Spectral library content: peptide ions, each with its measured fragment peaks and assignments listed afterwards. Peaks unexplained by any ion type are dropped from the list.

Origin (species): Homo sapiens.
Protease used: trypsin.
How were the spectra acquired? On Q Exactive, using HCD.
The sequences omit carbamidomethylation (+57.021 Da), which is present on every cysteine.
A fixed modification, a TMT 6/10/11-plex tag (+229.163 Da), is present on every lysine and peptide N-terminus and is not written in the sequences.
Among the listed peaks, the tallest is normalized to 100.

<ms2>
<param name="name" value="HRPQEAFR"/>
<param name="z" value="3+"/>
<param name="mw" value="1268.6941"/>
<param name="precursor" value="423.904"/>
<peaks>
<p mz="120.081" intensity="31" assignment="imm. F"/>
<p mz="158.092" intensity="17" assignment="y1-NH3+"/>
<p mz="175.119" intensity="64" assignment="y1+"/>
<p mz="230.170" intensity="100" assignment="intact tag"/>
<p mz="253.656" intensity="11" assignment="b2-NH3++"/>
<p mz="339.233" intensity="6" assignment="a1+"/>
<p mz="367.229" intensity="13" assignment="b1+"/>
<p mz="393.224" intensity="21" assignment="y3+"/>
<p mz="439.247" intensity="20" assignment="b5++"/>
<p mz="474.762" intensity="7" assignment="b6++"/>
<p mz="475.266" intensity="7" assignment="b6++ 13C"/>
<p mz="506.305" intensity="23" assignment="b2-NH3+"/>
<p mz="522.266" intensity="17" assignment="y4+"/>
<p mz="633.299" intensity="13" assignment="y5-NH3+"/>
<p mz="650.326" intensity="14" assignment="y5+"/>
<p mz="747.377" intensity="41" assignment="y6+"/>
</peaks>
</ms2>
Confidence in the match: secure

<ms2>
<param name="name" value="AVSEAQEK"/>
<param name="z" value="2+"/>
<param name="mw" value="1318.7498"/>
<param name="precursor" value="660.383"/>
<peaks>
<p mz="230.170" intensity="100" assignment="intact tag"/>
<p mz="273.212" intensity="21" assignment="a1+"/>
<p mz="301.207" intensity="52" assignment="b1+"/>
<p mz="372.281" intensity="5" assignment="a2+"/>
<p mz="376.275" intensity="37" assignment="y1+"/>
<p mz="400.276" intensity="29" assignment="b2+"/>
<p mz="487.309" intensity="18" assignment="b3+"/>
<p mz="505.317" intensity="16" assignment="y2+"/>
<p mz="588.357" intensity="10" assignment="a4+"/>
<p mz="616.349" intensity="37" assignment="b4+"/>
<p mz="633.377" intensity="13" assignment="y3+"/>
<p mz="651.869" intensity="5" assignment="p-NH3++"/>
<p mz="687.387" intensity="22" assignment="b5+"/>
<p mz="704.414" intensity="27" assignment="y4+"/>
<p mz="787.446" intensity="4" assignment="a6+"/>
<p mz="815.448" intensity="17" assignment="b6+"/>
<p mz="833.454" intensity="4" assignment="y5+"/>
<p mz="920.489" intensity="21" assignment="y6+"/>
<p mz="944.485" intensity="14" assignment="b7+"/>
<p mz="1019.552" intensity="10" assignment="y7+"/>
</peaks>
</ms2>
Confidence in the match: secure

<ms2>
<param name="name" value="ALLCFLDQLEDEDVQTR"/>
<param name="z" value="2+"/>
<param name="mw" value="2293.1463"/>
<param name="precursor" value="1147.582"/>
<peaks>
<p mz="120.081" intensity="10" assignment="imm. F"/>
<p mz="158.092" intensity="4" assignment="y1-NH3+"/>
<p mz="175.119" intensity="24" assignment="y1+"/>
<p mz="229.118" intensity="3" assignment="internal LD"/>
<p mz="230.170" intensity="83" assignment="intact tag"/>
<p mz="259.140" intensity="3" assignment="y2-NH3+"/>
<p mz="273.212" intensity="37" assignment="a1+"/>
<p mz="276.167" intensity="10" assignment="y2+"/>
<p mz="301.208" intensity="100" assignment="b1+"/>
<p mz="360.103" intensity="3" assignment="internal DED"/>
<p mz="386.296" intensity="26" assignment="a2+"/>
<p mz="387.200" intensity="5" assignment="y3-NH3+"/>
<p mz="404.225" intensity="10" assignment="y3+"/>
<p mz="414.292" intensity="89" assignment="b2+"/>
<p mz="499.381" intensity="5" assignment="a3+"/>
<p mz="503.294" intensity="88" assignment="y4+"/>
<p mz="527.376" intensity="52" assignment="b3+"/>
<p mz="536.219" intensity="4" assignment="internal CFLD"/>
<p mz="618.322" intensity="14" assignment="y5+"/>
<p mz="659.412" intensity="21" assignment="a4+"/>
<p mz="687.407" intensity="40" assignment="b4+"/>
<p mz="747.365" intensity="53" assignment="y6+"/>
<p mz="806.481" intensity="11" assignment="a5+"/>
<p mz="834.475" intensity="28" assignment="b5+"/>
<p mz="862.391" intensity="13" assignment="y7+"/>
<p mz="919.567" intensity="4" assignment="a6+"/>
<p mz="947.560" intensity="13" assignment="b6+"/>
<p mz="991.437" intensity="10" assignment="y8+"/>
<p mz="1062.584" intensity="31" assignment="b7+"/>
<p mz="1104.508" intensity="4" assignment="y9+"/>
<p mz="1139.074" intensity="4" assignment="p-NH3++"/>
<p mz="1190.646" intensity="14" assignment="b8+"/>
<p mz="1214.560" intensity="9" assignment="y10-H2O+"/>
<p mz="1215.555" intensity="18" assignment="y10-NH3+"/>
<p mz="1232.575" intensity="28" assignment="y10+"/>
<p mz="1303.729" intensity="3" assignment="b9+"/>
<p mz="1347.606" intensity="10" assignment="y11+"/>
<p mz="1460.692" intensity="12" assignment="y12+"/>
<p mz="1607.759" intensity="9" assignment="y13+"/>
<p mz="1767.782" intensity="9" assignment="y14+"/>
<p mz="1768.786" intensity="14" assignment="y14+ 13C"/>
<p mz="1791.871" intensity="5" assignment="b13+"/>
<p mz="1880.872" intensity="12" assignment="y15+"/>
</peaks>
</ms2>
Confidence in the match: secure